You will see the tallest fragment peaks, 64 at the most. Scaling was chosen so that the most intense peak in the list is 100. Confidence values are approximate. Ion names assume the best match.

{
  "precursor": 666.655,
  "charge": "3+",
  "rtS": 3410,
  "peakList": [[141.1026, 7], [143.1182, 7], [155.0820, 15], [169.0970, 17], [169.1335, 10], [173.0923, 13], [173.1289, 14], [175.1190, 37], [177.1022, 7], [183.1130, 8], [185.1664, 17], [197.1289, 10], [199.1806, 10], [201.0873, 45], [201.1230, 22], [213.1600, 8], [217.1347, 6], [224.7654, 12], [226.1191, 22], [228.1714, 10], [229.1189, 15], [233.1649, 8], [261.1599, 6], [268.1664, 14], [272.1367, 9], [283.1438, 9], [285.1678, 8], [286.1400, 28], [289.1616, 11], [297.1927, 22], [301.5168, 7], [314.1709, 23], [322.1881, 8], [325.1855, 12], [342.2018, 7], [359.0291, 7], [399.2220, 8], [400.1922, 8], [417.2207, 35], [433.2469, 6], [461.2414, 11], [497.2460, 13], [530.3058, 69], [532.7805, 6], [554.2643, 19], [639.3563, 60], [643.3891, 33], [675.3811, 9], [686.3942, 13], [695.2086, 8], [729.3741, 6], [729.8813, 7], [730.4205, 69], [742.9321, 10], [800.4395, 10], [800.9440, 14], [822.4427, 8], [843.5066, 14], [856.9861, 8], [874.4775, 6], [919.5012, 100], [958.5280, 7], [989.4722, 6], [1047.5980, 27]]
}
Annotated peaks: [(175.12, "y1 +R"), (289.16, "y2 +N"), (417.22, "y3 +Q"), (530.31, "y4 +I"), (643.39, "y5 +I"), (730.42, "y6 +S"), (843.51, "y7 +L"), (958.53, "y8 +D"), (201.09, "b2 +AE"), (314.17, "b3 +L"), (461.24, "b4 +F"), (272.14, "y2-NH3"), (400.19, "y3-NH3"), (173.09, "a2"), (433.25, "a4")]
Match: AELFYDDDADLSIIQNR (confident)
PTMs: none | Calculated monoisotopic mass: 1996.9378 Da | Share of listed intensity explained: 36% | Protein: Ketol-acid reductoisomerase (NADP(+)) (ilvC, A0ABY6IF96) | Location: 19-35 | Taxon: Streptomyces peucetius | Neutral mass: 1996.943 Da | Residues the ladder does not order: A1-E2, Y5-A9
Further peaks fit a co-eluting peptide: GDILDLGPAVKPFAATASVR [z=3] - b3 286.14, b4 399.22, y7 675.38, y8 822.44, y9 919.50, y10 1047.60

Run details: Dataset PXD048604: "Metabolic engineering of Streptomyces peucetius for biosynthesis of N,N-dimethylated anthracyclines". Source species: Streptomyces peucetius subsp. caesius. Proteins were digested with trypsin. Acquired on Q Exactive HF with HCD.